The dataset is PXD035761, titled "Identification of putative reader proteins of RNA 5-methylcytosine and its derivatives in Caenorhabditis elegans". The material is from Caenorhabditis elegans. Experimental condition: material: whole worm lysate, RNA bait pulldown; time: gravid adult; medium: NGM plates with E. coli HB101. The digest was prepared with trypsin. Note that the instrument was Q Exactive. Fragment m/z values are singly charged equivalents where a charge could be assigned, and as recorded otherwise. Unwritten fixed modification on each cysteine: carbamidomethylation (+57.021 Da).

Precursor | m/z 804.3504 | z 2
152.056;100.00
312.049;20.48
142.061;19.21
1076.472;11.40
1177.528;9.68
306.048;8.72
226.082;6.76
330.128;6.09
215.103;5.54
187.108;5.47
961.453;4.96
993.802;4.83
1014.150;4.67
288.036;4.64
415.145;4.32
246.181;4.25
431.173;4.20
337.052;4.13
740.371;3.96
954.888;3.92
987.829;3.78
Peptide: VDDTTDEDEINDVK - 90%
Mods: none; Precursor error: +1.0 ppm; Backbone bonds with an ion: 6 of 13; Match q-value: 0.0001; Species: Caenorhabditis elegans; Observed mass: 1606.686 Da; Residues whose order the peaks leave open: V1-D2, E7-D12, V13-K14
Fragment ions: {"1076.472": "y9", "1177.528": "y10", "330.128": "b3", "215.103": "b2", "187.108": "a2", "961.453": "y8", "246.181": "y2", "431.173": "b4"}